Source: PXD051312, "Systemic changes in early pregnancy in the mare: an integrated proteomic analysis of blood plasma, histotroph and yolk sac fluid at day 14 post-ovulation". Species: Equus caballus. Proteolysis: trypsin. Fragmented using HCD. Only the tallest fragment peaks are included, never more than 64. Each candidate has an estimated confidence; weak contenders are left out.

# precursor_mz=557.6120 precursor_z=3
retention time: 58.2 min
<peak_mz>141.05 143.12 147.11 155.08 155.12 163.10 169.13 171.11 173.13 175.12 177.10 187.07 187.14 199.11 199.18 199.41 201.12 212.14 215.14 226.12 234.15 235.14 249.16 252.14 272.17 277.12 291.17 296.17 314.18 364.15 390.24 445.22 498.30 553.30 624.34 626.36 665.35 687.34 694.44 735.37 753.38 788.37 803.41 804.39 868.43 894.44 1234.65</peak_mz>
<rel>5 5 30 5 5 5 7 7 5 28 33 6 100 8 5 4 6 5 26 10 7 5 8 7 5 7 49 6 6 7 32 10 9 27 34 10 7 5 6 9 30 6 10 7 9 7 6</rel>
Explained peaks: 147.11 -> y1 +K, 234.15 -> y2 +S, 291.17 -> y3 +G, 390.24 -> y4 +V, 553.30 -> y5 +Y, 624.34 -> y6 +A, 753.38 -> y7 +E, 445.22 -> b4, 735.37 -> y7-H2O, 314.18 -> internal NKA, 364.15 -> internal EAY
Proposed sequence: MNKAPTAGFEAYVGSK
Posterior probability: 0.99
Mods: none
Chemical formula: C74H115N19O23S
Calculated mass: 1669.8134 Da
Error: +0.5 ppm
Share of listed intensity explained: 38%
Backbone bonds with an ion: 8 of 15
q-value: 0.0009
Source protein: CMP-N-acetylneuraminate-beta-galactosamide-alpha-2,3-sialyltransferase 1 (ST3GAL1, F6Q8K7)
Protein positions: 171-186
Precursor neutral mass: 1669.814 Da
Residues whose order the peaks leave open: M1-A4, P5-F9